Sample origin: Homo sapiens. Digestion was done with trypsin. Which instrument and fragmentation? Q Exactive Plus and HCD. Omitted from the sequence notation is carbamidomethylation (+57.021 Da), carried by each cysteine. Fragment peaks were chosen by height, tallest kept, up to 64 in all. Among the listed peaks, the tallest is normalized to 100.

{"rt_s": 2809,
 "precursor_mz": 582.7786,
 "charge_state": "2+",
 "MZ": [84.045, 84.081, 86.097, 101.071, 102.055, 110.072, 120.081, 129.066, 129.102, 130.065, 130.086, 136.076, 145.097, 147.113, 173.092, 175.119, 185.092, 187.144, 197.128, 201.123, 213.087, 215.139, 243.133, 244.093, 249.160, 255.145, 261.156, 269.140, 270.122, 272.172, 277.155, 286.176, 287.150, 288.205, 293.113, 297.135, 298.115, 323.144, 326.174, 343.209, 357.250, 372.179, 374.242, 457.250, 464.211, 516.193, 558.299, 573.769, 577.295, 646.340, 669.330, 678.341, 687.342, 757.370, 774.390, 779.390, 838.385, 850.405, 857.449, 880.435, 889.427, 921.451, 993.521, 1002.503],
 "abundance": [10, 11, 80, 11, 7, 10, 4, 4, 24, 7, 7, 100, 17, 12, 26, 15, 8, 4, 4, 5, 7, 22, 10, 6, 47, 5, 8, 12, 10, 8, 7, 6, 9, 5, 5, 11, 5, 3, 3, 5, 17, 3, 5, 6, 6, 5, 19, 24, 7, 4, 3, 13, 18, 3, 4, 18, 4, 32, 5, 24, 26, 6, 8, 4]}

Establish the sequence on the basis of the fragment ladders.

Precursor m/z 582.7786 at 2+ works out to 1163.543 Da neutral mass.

y series, C-terminal end first, starting from the mass of water plus a proton (19.018):
y1 175.119: +156.101 = R
y2 272.172: +97.053 = P
y3 343.209: +71.037 = A
y4 457.250: +114.041 = N
y5 558.299: +101.049 = T
y6 687.342: +129.043 = E
y7 850.405: +163.063 = Y
From the final y ion to the whole peptide (MH+): 314.14 = a gap, perhaps Q + W

So far the sequence reads [314.14 Da]YETNAPR, with masses in place of the unread parts.

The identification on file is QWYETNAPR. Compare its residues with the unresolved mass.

QW accounts for the 314.14 gap (calc. 314.138).
Peptide mass: 1163.536 Da (calculated).

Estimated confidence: very high
Ions assigned:
m/z 136.076: imm. Y
m/z 850.405: y7
m/z 573.769: precursor-H2O++
m/z 558.299: y5
m/z 687.342: y6
m/z 175.119: y1
m/z 297.135: b2-H2O
m/z 101.071: a1
m/z 84.045: imm. E-H2O
m/z 287.150: a2
m/z 272.172: y2
m/z 102.055: imm. E
m/z 457.250: y4
m/z 343.209: y3
m/z 298.115: b2-NH3
m/z 255.145: y2-NH3
m/z 669.330: y6-H2O